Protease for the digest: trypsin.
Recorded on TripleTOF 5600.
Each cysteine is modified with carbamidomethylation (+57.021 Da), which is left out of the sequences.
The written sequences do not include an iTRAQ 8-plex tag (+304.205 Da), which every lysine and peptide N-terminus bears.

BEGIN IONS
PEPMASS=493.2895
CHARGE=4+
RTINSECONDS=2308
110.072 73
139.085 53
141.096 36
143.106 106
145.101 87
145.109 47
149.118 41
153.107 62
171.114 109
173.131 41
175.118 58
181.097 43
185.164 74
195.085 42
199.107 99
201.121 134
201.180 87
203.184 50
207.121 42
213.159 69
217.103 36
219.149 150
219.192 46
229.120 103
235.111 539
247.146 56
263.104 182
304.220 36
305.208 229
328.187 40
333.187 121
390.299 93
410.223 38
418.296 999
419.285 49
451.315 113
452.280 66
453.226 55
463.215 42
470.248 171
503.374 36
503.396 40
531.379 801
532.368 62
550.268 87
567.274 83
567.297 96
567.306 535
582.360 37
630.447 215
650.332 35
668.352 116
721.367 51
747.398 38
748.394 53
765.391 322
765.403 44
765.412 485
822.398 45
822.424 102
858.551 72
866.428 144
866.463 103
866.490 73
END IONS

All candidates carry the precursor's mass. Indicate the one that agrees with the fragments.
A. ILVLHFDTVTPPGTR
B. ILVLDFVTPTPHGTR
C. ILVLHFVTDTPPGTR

B (ILVLDFVTPTPHGTR). Counting the matched b and y ions gives 5 for A, 10 for B and 5 for C.

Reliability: confident
Explained peaks: 110.072 is imm. H; 175.118 is y1+; 328.187 is VLD internal; 333.187 is y3+; 390.299 is a1+; 418.296 is b1+; 453.226 is y4-NH3+; 463.215 is DFVT internal; 470.248 is y4+; 531.379 is b2+; 550.268 is y5-NH3+; 567.297 is y5+; 630.447 is b3+; 650.332 is y6-H2O+; 668.352 is y6+; 747.398 is y7-H2O+; 765.403 is y7+; 858.551 is b5+